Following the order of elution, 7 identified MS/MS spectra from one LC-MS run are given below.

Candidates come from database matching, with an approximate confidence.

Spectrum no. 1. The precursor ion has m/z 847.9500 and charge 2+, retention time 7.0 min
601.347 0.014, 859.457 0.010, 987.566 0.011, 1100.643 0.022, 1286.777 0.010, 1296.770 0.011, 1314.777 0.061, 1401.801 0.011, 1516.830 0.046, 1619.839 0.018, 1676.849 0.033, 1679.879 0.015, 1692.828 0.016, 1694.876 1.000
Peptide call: SRNGKTSKKITISDCG
ID confidence: probable
Other possibilities: nothing close
Precursor error: +4.3 ppm
Protein's organism: Mus musculus
Matched peaks:
  601.35 b11^2
  859.46 b8
  987.57 b9
  1100.64 b10
  1286.78 a12
  1296.77 b12-H2O
  1314.78 b12
  1401.80 b13
  1516.83 b14
  1619.84 b15
  1694.88 precursor

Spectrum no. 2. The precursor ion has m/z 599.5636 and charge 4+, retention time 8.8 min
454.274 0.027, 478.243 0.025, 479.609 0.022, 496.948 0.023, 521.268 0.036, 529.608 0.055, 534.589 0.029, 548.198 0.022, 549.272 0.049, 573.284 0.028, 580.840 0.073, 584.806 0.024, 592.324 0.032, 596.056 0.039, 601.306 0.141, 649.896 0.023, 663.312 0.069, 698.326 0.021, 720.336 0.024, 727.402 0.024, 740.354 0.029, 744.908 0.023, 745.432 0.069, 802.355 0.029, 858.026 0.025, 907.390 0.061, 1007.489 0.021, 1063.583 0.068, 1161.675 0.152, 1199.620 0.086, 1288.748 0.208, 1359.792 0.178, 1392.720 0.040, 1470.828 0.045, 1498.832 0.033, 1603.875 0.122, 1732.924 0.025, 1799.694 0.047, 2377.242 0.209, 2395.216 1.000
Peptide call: FRSSANEDEAKAETIRSLRKS
ID confidence: probable
Other possibilities: nothing close
Precursor error: +0.1 ppm
Protein's organism: Mus musculus
Matched peaks:
  478.24 b4
  496.95 y13^3
  549.27 b5
  580.84 y10^2
  663.31 b6
  907.39 b8
  1288.75 y11
  1359.79 y12
  1470.83 y13-H2O
  1603.88 y14
  1732.92 y15
  2395.22 precursor

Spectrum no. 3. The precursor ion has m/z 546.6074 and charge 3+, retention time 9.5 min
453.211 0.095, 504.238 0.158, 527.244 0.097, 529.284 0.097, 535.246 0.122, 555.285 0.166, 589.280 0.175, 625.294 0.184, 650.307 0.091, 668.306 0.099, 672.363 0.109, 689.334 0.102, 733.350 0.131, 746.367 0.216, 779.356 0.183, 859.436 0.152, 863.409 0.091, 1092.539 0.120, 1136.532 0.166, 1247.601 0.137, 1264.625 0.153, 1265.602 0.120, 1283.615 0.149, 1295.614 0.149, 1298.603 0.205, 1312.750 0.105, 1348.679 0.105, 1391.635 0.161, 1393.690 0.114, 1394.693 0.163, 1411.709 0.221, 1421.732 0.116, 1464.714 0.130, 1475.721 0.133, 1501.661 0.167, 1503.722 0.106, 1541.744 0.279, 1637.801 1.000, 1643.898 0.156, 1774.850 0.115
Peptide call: PEINTSHLDEKQVQ
ID confidence: secure
Other possibilities: nothing close
Precursor error: -3.2 ppm
Protein's organism: Mus musculus
Matched peaks:
  453.21 internal-SHLD
  504.24 b9^2
  555.29 b5
  625.29 b6-NH3
  746.37 y6
  779.36 b7
  859.44 y7
  1136.53 b10
  1247.60 b11-NH3
  1264.63 b11
  1393.69 y12-H2O
  1394.69 y12-NH3
  1411.71 y12
  1637.80 precursor

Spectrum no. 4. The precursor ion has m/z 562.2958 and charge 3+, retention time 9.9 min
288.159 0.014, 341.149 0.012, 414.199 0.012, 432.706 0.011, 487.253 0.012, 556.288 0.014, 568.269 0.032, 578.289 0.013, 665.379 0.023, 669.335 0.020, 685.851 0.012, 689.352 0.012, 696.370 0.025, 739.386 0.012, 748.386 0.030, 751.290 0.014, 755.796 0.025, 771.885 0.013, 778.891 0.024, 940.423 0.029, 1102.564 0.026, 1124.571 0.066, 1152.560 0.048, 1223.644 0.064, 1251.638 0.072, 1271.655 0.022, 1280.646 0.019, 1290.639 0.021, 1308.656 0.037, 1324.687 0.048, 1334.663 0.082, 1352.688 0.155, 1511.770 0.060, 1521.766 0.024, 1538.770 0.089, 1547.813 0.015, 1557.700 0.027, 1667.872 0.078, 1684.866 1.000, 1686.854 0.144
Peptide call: QRELRPNEEVTWK
ID confidence: probable
Other possibilities: nothing close
Precursor error: -2.2 ppm
Protein's organism: Mus musculus
Matched peaks:
  556.29 precursor-H2O^3
  568.27 b9-NH3^2
  665.38 b5-H2O
  1124.57 a9
  1152.56 b9
  1223.64 a10
  1251.64 b10
  1271.66 y10
  1324.69 a11
  1334.66 b11-H2O
  1352.69 b11
  1521.77 b12-NH3
  1538.77 b12
  1684.87 precursor

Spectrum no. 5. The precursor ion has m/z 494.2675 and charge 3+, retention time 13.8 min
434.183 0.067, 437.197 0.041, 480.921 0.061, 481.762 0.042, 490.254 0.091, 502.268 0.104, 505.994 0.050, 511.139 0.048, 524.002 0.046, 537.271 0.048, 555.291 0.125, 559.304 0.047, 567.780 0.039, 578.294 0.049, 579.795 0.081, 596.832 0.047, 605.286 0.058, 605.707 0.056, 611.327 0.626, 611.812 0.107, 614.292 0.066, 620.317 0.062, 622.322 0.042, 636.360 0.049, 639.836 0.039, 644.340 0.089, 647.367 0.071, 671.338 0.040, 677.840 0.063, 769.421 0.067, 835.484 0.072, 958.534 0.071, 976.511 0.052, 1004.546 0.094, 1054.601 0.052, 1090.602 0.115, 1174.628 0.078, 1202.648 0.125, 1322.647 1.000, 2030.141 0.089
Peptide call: MKMKTPYLDILQ
ID confidence: probable
Other possibilities: nothing close
Precursor error: -1.5 ppm
Protein's organism: Mus musculus
Matched peaks:
  611.33 b10^2
  620.32 b5
  976.51 b8-NH3
  1090.60 y9

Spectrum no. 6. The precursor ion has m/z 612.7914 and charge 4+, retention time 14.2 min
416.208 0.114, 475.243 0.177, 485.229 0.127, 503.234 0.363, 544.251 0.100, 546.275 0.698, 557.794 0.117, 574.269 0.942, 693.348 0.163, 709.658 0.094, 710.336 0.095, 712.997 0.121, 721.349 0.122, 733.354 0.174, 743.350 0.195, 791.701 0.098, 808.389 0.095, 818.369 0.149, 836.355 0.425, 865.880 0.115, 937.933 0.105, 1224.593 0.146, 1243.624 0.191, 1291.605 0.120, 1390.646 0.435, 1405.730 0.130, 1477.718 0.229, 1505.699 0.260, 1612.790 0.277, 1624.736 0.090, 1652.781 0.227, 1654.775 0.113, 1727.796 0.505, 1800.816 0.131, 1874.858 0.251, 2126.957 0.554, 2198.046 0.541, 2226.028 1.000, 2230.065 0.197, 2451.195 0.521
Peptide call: RMAGSAFDFENMKRKQNDVFG
ID confidence: probable
Other possibilities: nothing close
Precursor error: -4.5 ppm
Protein's organism: Mus musculus
Matched peaks:
  416.21 b4
  485.23 b5-H2O
  503.23 b5
  546.28 a6
  574.27 b6
  709.66 b18^3
  733.35 y12^2
  791.70 b20^3
  836.36 b8
  937.93 y15^2
  1727.80 y14
  1874.86 y15
  2126.96 b18
  2198.05 a19
  2226.03 b19

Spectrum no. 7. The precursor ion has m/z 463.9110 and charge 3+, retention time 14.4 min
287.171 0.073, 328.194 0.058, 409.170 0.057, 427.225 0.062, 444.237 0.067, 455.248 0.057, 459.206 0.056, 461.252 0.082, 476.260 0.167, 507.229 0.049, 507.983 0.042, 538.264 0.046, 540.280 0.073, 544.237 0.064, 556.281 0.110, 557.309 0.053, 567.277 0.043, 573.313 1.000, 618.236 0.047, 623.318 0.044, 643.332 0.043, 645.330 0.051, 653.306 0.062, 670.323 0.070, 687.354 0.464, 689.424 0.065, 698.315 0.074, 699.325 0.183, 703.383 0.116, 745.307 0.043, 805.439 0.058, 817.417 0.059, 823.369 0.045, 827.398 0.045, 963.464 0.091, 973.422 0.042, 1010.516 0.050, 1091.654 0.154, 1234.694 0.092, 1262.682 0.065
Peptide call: FKANLENPMRLG
ID confidence: probable
Other possibilities: nothing close
Precursor error: -8.8 ppm
Protein's organism: Mus musculus
Matched peaks:
  328.19 y3-NH3
  461.25 b4
  476.26 y4
  556.28 y5-NH3
  557.31 b5-NH3
  573.31 y5
  670.32 y6-NH3
  687.35 y6
  703.38 b6
  817.42 b7

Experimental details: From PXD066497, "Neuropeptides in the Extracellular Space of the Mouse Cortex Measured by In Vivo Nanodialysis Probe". organism=Mus musculus. Neuropeptides in the extracellular space of mouse primary somatosensory cortex were sampled in vivo with a membrane-free silicon nanodialysis probe and analysed by LC-MS (DDA-PASEF discovery, PRM-PASEF targeted). Somatosensory cortex tissue extracts were analysed by DDA to build a spectral library and to compare peptides with local mRNA expression. No protease step here; the peptides were measured undigested. What were the spectra measured on? timsTOF Pro.